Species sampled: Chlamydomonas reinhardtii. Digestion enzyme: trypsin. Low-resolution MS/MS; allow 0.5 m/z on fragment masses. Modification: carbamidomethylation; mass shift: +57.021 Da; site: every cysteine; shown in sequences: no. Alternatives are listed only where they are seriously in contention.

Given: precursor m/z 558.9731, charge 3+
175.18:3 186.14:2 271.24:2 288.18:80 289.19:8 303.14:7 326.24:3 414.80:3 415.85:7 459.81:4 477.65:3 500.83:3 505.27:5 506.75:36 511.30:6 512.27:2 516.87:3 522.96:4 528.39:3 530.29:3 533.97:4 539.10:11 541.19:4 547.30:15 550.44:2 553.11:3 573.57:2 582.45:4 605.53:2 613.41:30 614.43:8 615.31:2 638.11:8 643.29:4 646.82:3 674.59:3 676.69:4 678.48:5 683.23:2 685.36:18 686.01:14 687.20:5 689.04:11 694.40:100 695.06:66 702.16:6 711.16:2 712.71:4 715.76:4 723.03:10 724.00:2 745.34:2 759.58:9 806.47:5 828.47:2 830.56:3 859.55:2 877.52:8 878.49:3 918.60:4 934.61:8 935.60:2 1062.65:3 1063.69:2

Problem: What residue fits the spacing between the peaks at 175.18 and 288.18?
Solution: The spacing of 113.00 matches leucine or isoleucine (L/I), whose residue mass is 113.08.

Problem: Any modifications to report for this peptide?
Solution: Negative.

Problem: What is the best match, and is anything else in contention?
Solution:
  GSQKEIYAGKPIDLR - 99%

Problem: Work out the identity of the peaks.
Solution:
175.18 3 y(1)
186.14 2 unknown
271.24 2 y(2)-NH3
288.18 80 y(2)
289.19 8 unknown
303.14 7 unknown
326.24 3 unknown
414.80 3 unknown
415.85 7 unknown
459.81 4 unknown
477.65 3 unknown
500.83 3 unknown
505.27 5 unknown
506.75 36 unknown
511.30 6 unknown
512.27 2 unknown
516.87 3 y(9)²⁺
522.96 4 unknown
528.39 3 unknown
530.29 3 b(5)
533.97 4 unknown
539.10 11 unknown
541.19 4 unknown
547.30 15 unknown
550.44 2 unknown
553.11 3 unknown
573.57 2 y(10)²⁺
582.45 4 unknown
605.53 2 unknown
613.41 30 y(5)
614.43 8 y(5) 13C
615.31 2 unknown
638.11 8 unknown
643.29 4 unknown
646.82 3 unknown
674.59 3 unknown
676.69 4 unknown
678.48 5 unknown
683.23 2 unknown
685.36 18 b(13)-H2O²⁺
686.01 14 unknown
687.20 5 unknown
689.04 11 unknown
694.40 100 b(13)²⁺
695.06 66 unknown
702.16 6 unknown
711.16 2 unknown
712.71 4 unknown
715.76 4 unknown
723.03 10 unknown
724.00 2 unknown
745.34 2 unknown
759.58 9 unknown
806.47 5 b(7)
828.47 2 unknown
830.56 3 unknown
859.55 2 unknown
877.52 8 b(8)
878.49 3 b(8) 13C
918.60 4 unknown
934.61 8 b(9)
935.60 2 b(9) 13C
1062.65 3 b(10)
1063.69 2 b(10) 13C

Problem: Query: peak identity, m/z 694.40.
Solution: At m/z 694.40: b(13)²⁺, corresponding to the first 13 residues (GSQKEIYAGKPID), charge 2+.

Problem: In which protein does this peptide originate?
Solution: Autolysin (P31178), residues 180 to 194 (not unique: other genes encoding it, 1).

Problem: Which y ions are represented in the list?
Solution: y1, y2, y5, y9 and y10.

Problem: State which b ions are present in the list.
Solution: b5, b7, b8, b9, b10 and b13.